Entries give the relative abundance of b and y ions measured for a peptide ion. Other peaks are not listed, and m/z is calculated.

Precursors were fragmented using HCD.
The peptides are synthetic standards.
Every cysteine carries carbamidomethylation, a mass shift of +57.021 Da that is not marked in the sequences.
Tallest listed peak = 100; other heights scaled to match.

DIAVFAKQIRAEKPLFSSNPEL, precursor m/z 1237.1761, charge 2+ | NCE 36
300.155: 100 b3; 358.197: 66 y3; 229.118: 43 b2; 1058.581: 39 b19^2
399.224: 35 b4; 914.528: 14 b16^2; 1470.843: 13 b13; 546.292: 10 b5
1003.509: 10 y9; 472.240: 9 y4; 873.483: 9 b8; 958.044: 9 b17^2
1342.748: 8 b12; 735.925: 7 b13^2; 840.993: 7 b15^2; 1001.560: 7 b18^2
1171.629: 7 b21^2; 617.329: 6 b6; 1142.668: 6 b10; 986.567: 5 b9
1131.604: 5 y10; 261.145: 4 y2; 784.451: 4 b14^2; 1107.108: 4 b20^2
1087.602: 3 y19^2; 1179.663: 3 y21^2; 745.424: 2 b7; 793.373: 2 y7
964.534: 2 y17^2; 1123.121: 2 y20^2; 1213.705: 2 b11

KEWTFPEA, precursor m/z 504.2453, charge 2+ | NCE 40
316.150: 100 y3; 692.340: 76 b5; 545.272: 42 b4; 258.145: 39 b2
444.224: 25 b3; 219.098: 14 y2; 463.219: 5 y4; 918.436: 2 b7

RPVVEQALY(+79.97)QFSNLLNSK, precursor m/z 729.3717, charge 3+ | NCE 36
780.436: 100 b7; 893.520: 68 b8; 709.399: 47 b6; 348.188: 39 y3
775.431: 38 y7; 234.145: 32 y2; 461.272: 32 y4; 581.341: 30 b5
922.499: 29 y8; 1136.550: 22 b9; 147.113: 19 y1; 390.722: 17 b7^2
688.399: 10 y6; 355.203: 9 b6^2; 574.356: 9 y5; 353.230: 7 b3
452.298: 7 b4; 1050.558: 7 y9; 568.779: 6 b9^2; 254.161: 5 b2

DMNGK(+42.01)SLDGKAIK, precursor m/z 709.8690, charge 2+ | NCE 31
831.493: 100 y8; 147.113: 56 y1; 1058.620: 47 y10; 631.377: 36 y6
586.835: 32 y11^2; 744.461: 30 y7; 247.075: 29 b2; 516.350: 29 y5
529.814: 25 y10^2; 361.118: 14 b3; 1001.599: 14 y9; 1159.541: 14 b11
260.197: 12 y2; 652.356: 11 y12^2; 331.234: 9 y3; 418.139: 9 b4

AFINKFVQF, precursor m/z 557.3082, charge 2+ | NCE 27
219.113: 100 b2; 895.504: 98 y7; 782.420: 82 y6; 166.086: 73 y1
820.472: 68 b7; 721.403: 40 b6; 294.145: 32 y2; 948.530: 28 b8
668.377: 17 y5; 332.197: 13 b3; 448.255: 12 y7^2; 574.335: 12 b5
446.240: 7 b4; 474.769: 7 b8^2; 540.282: 5 y4; 393.213: 4 y3
410.739: 4 b7^2; 361.205: 3 b6^2; 521.790: 3 y8^2; 1042.572: 3 y8

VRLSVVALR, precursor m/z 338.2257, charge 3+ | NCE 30
359.240: 100 y3; 555.361: 49 b5; 456.293: 46 b4; 458.309: 46 y4
175.119: 40 y1; 288.203: 20 y2; 457.301: 11 y8^2; 256.177: 8 b2
369.261: 4 b3; 557.377: 4 y5; 654.430: 3 b6; 229.658: 2 y4^2
180.124: 1 y3^2

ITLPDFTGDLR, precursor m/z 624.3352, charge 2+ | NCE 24
920.447: 100 y8; 460.727: 69 y8^2; 517.269: 60 y9^2; 215.139: 23 b2
288.203: 15 y2; 1033.531: 13 y9; 561.299: 5 y5; 708.367: 5 y6
823.394: 5 y7; 1134.579: 4 y10; 328.223: 3 b3; 460.251: 3 y4
960.467: 2 b9; 567.793: 1 y10^2

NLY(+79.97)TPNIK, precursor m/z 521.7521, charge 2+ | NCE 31
815.370: 100 y6; 471.293: 69 y4; 572.340: 38 y5; 464.731: 24 y7^2
228.134: 19 b2; 147.113: 12 y1; 260.197: 11 y2; 669.264: 8 b5
374.240: 6 y3; 471.164: 6 b3; 928.454: 6 y7; 572.212: 2 b4

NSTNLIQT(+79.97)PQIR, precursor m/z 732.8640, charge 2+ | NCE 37
513.314: 100 y4; 202.082: 21 b2; 175.119: 20 y1; 530.257: 14 b5
935.471: 12 y7; 288.203: 7 y2; 303.130: 7 b3; 417.173: 6 b4
416.262: 4 y3

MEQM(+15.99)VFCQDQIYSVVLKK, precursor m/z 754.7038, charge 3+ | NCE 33
836.524: 100 y7; 673.461: 50 y6; 275.208: 40 y2; 388.292: 38 y3
389.149: 38 b3; 635.253: 38 b5; 487.360: 34 y4; 536.184: 33 b4
949.608: 33 y8; 261.090: 32 b2; 147.113: 23 y1; 782.321: 20 b6
1192.694: 17 y10; 586.429: 15 y5; 814.429: 15 y13^2; 740.895: 14 y12^2
1077.667: 14 y9; 418.766: 10 y7^2; 1320.752: 7 y11; 863.963: 6 y14^2
937.481: 6 y15^2; 942.352: 6 b7; 1480.783: 5 y12; 660.880: 3 y11^2
1185.437: 2 b9; 1313.496: 2 b10; 337.234: 1 y6^2

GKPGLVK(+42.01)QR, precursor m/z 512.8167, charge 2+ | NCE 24
420.259: 100 y7^2; 839.510: 41 y7; 186.124: 19 b2; 572.352: 5 y4
742.457: 4 y6; 473.283: 3 y3; 685.436: 2 y5

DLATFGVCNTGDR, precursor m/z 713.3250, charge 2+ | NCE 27
878.378: 100 y8; 229.118: 56 b2; 722.289: 55 y6; 1025.447: 53 y9
300.155: 34 b3; 1126.495: 28 y10; 401.203: 22 b4; 513.227: 19 y9^2
821.357: 17 y7; 563.751: 13 y10^2; 1197.532: 12 y11; 562.258: 11 y5
175.119: 8 y1; 347.167: 7 y3; 448.215: 6 y4; 599.269: 6 y11^2
605.293: 4 b6; 548.271: 3 b5; 290.146: 2 y2; 439.693: 2 y8^2
411.182: 1 y7^2

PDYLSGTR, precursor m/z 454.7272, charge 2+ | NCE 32
811.394: 100 y7; 696.367: 96 y6; 213.087: 93 b2; 420.220: 70 y4
533.304: 53 y5; 376.150: 32 b3; 175.119: 26 y1; 333.188: 13 y3
276.167: 2 y2